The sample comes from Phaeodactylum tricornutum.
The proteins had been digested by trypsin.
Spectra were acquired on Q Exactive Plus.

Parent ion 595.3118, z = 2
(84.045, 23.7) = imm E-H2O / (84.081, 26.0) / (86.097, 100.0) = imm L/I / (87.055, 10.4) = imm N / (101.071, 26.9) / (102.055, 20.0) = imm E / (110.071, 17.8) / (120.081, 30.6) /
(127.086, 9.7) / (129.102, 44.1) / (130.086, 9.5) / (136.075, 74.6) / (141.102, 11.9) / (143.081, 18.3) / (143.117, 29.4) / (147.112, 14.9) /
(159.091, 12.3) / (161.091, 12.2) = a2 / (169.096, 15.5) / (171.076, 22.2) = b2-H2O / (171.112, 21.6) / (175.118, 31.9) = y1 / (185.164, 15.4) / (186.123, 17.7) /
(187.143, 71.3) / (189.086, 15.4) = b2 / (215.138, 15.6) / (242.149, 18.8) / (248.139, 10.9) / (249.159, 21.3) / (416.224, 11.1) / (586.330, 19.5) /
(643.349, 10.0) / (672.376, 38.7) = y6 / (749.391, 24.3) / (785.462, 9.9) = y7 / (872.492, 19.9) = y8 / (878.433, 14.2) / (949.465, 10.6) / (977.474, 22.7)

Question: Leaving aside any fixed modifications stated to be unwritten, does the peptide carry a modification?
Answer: Nope.

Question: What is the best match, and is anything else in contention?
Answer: STESLGNLNVR
Confidence: 0.99

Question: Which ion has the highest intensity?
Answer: The m/z 86.097 peak is imm L/I, meaning the immonium ion of leucine or isoleucine.

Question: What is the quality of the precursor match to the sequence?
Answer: The error is -0.7 ppm relative to the theoretical m/z of 595.3122.